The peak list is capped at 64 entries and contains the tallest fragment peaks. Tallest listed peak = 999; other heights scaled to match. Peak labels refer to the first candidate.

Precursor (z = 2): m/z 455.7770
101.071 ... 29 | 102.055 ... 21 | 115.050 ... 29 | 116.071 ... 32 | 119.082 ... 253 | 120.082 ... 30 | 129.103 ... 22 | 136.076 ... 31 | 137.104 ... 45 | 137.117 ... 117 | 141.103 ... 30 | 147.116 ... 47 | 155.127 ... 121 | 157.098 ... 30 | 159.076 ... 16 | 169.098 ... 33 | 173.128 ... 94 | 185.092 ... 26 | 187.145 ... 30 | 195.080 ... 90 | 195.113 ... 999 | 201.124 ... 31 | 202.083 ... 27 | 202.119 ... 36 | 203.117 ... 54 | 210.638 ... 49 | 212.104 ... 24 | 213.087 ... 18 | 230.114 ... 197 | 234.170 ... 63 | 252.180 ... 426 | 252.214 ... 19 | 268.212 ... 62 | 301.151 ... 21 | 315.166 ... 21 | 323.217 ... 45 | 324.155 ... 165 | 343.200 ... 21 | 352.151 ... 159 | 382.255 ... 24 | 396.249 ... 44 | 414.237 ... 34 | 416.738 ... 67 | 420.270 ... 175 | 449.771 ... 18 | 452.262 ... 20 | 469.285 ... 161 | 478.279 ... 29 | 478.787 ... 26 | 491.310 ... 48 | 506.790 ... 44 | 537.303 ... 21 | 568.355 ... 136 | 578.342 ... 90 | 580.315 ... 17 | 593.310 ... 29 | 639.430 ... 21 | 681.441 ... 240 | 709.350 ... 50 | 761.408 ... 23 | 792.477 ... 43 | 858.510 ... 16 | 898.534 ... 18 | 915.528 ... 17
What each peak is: 155.13 -> y1 +K(+8.01) | 268.21 -> y2 +L | 382.26 -> y3 +N | 469.29 -> y4 +S | 568.36 -> y5 +V | 681.44 -> y6 +L | 230.11 -> b2 +TQ | 343.20 -> b3 +L | 137.12 -> y1-18 | 452.26 -> y4-17 | 792.48 -> y7-17 | 396.25 -> y7-18^2 | 212.10 -> b2-18 | 213.09 -> b2-17 | 202.12 -> a2 | 301.15 -> VSN internal | 315.17 -> SNL internal | 414.24 -> LVSN internal | 101.07 -> imm Q
Candidate: TQLVSNLK(+8.01)
Match confidence: almost certain
Modified residues: a heavy SILAC label on K8 | Chemical formula: C33[13C]6H71N9[15N]2O13 | Intensity explained: 28% | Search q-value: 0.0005 | Species: Homo sapiens | Measured neutral mass: 909.539 Da | Order not fixed by the main ion series: T1-Q2

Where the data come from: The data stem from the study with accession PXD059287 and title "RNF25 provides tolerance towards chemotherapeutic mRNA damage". Sample organism: Homo sapiens. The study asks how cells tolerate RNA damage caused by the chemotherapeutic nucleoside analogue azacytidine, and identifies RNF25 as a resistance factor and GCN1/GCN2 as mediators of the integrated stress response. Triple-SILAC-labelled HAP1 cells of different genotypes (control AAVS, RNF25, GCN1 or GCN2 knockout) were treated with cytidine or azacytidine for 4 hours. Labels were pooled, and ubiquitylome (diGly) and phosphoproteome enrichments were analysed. The sample was digested using trypsin. Which instrument and fragmentation? Q Exactive Plus and HCD.